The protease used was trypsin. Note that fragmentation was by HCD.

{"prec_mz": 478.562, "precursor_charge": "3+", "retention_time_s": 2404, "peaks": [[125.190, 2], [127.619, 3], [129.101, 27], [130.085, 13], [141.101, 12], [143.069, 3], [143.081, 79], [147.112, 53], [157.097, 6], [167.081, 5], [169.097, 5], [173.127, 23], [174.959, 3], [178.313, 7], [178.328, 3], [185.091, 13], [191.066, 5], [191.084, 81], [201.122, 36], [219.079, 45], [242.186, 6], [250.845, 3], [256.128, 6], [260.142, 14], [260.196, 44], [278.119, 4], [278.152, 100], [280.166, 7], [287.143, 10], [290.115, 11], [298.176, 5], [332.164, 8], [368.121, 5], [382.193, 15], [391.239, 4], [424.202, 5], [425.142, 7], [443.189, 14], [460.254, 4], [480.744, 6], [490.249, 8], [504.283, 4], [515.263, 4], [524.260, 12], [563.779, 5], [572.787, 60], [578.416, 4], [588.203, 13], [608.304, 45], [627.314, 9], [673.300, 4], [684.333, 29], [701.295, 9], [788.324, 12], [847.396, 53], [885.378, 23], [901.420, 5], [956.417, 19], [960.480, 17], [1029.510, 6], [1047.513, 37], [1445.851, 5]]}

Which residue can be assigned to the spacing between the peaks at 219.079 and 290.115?
The gap amounts to 71.036; the matching residue is alanine (A) at residue mass 71.037.

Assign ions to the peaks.
y_1 +K (147.11) | y_2 +I (260.20) | y_4 +DD (490.25) | y_5 +H (627.31) | y_6 +G (684.33) | y_7 +Y (847.40) | y_7++ (424.20) | y_8 +I (960.48) | y_8++ (480.74) | y_9 +S (1047.51) | y_9++ (524.26) | y_10++ +P (572.79) | y_10+++ (382.19) | y_11++ +A (608.30) | b_2 +SM (219.08) | b_3 +A (290.12) | y_1-H2O (129.10) | y_1-NH3 (130.09) | y_2-H2O (242.19) | y_9-H2O (1029.51) | y_10-H2O++ (563.78) | a_2 (191.08) | int AP-CO (141.10) | int PS-CO (157.10) | int PS-H2O (167.08) | int AP (169.10) | int SI-CO (173.13) | int PS (185.09) | int SI (201.12) | int APS (256.13) | int PSI-H2O (280.17) | int PSI (298.18) | int HDD (368.12) | int GHDD (425.14)

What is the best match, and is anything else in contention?
SMAPSIYGHDDIK
Certainty: almost certain